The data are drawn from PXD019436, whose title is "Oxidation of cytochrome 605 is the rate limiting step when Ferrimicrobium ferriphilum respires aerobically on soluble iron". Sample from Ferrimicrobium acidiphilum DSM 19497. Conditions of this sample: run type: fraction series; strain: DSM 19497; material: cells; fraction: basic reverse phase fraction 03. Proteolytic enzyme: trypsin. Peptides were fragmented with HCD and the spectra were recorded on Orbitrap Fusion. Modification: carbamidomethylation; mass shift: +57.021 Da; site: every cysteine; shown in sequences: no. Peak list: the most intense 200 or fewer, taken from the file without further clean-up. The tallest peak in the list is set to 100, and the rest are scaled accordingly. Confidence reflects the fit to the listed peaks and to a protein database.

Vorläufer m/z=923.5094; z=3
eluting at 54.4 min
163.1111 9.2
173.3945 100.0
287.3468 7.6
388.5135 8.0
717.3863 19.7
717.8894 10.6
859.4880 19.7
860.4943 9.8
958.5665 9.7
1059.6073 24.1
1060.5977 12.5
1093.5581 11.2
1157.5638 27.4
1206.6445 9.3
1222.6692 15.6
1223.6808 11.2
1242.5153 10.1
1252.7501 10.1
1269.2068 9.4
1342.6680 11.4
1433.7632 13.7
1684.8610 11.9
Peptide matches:
1. TLAAEVIAHELGLDLYTVNLATVVDK | 60%
Neutral mass: 2767.506 Da
Annotation: 859.4880 = y8; 958.5665 = y9; 1059.6073 = y10; 1222.6692 = y11; 1206.6445 = y22^2; 1433.7632 = b14; 717.3863 = b14^2; 717.8894 = b14^2+i; 860.4943 = y8+i; 1223.6808 = y11+i